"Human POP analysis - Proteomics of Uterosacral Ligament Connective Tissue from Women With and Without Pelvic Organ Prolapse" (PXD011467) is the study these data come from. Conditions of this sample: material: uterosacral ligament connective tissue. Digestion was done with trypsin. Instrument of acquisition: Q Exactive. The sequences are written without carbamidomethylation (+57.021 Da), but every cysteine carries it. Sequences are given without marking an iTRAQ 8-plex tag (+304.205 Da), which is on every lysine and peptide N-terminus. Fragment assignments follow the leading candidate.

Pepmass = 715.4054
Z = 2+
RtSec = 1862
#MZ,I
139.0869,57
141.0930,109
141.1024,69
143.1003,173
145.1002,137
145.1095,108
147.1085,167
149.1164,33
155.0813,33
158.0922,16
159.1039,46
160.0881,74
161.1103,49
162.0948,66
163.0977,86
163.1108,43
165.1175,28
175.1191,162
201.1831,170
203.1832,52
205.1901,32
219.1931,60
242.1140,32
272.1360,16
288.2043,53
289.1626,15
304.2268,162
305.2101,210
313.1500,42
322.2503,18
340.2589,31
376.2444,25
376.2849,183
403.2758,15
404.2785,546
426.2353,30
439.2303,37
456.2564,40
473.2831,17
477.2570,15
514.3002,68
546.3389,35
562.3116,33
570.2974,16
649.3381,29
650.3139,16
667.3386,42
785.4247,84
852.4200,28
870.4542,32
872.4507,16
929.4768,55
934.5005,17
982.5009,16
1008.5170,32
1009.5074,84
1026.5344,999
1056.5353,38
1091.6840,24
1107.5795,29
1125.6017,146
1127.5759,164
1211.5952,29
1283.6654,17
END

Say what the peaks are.
y1+ 175.12
y2+ 289.16
y4+ 473.28
y7+ 785.42
y8+ 872.45
y9+ 929.48
y10+ 1026.53
b1+ 404.28
y1-NH3+ 158.09
y2-NH3+ 272.14
y4-NH3+ 456.26
y5-NH3+ 570.30
y10-H2O+ 1008.52
y10-NH3+ 1009.51
a1+ 376.28
internal PG 155.08
internal PGS 242.11
internal PTN 313.15
internal PTNL 426.24
whole tag 305.21

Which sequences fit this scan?
1. VPGSPTNLANR (prob. 99%)

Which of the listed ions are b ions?
b1.

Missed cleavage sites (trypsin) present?
No, none.

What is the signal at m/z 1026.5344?
For m/z 1026.5344, the assignment is y10+: the last 10 residues (PGSPTNLANR), charge 1+.

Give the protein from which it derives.
Basement membrane-specific heparan sulfate proteoglycan core protein (HSPG2, P98160), residues 3709 to 3719.